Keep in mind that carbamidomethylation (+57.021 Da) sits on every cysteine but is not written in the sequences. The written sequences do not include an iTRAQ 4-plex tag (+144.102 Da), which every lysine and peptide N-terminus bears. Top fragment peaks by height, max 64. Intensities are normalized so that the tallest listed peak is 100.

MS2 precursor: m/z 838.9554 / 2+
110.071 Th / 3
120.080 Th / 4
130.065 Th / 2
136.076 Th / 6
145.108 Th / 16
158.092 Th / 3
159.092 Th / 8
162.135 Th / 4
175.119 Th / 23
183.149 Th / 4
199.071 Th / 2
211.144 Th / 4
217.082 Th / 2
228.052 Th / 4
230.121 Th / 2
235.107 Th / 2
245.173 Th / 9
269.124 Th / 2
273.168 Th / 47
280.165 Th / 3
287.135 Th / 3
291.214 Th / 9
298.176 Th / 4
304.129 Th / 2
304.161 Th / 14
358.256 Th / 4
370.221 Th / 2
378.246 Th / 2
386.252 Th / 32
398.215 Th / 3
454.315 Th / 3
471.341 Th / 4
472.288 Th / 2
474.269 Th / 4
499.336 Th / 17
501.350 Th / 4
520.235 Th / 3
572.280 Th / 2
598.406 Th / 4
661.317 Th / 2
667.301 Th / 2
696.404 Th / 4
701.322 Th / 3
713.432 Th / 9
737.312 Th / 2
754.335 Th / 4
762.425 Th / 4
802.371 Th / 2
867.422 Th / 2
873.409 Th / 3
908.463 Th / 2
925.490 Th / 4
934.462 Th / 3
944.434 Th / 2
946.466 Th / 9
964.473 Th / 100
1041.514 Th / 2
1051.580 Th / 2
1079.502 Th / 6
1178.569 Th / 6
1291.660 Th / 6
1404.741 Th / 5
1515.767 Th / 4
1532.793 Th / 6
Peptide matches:
- QIIVDPLSFSEER, 99%
Mods: only the fixed ones; Calculated mass: 1675.8903 Da; Error: +3.6 ppm; Matched intensity: 79%; Backbone bonds with an ion: 11 of 12; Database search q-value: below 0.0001; Measured neutral mass: 1675.896 Da
Peak annotations: 120.080 is imm. F; 145.108 is tag ion; 158.092 is y1-NH3; 175.119 is y1; 183.149 is int(PL-CO); 199.071 is int(SE-H2O); 211.144 is int(PL); 217.082 is int(SE); 235.107 is int(SF); 245.173 is a1; 273.168 is b1; 280.165 is int(PLS-H2O); 287.135 is y2-NH3; 298.176 is int(PLS); 304.161 is y2; 358.256 is a2; 386.252 is b2; 471.341 is a3; 499.336 is b3; 520.235 is y4; 598.406 is b4; 661.317 is int(PLSFSE); 667.301 is y5; 696.404 is b5-NH3; 713.432 is b5; 737.312 is y6-NH3; 754.335 is y6; 867.422 is y7; 946.466 is y8-H2O; 964.473 is y8; 1079.502 is y9; 1178.569 is y10; 1291.660 is y11; 1404.741 is y12

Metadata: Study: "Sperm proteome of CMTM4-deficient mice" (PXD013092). Organism(s): Mus musculus. Recorded for this sample: material: sperm; itraq mix: Cmtm4 knockout and wild type. The protease here was trypsin. Data acquired on Q Exactive.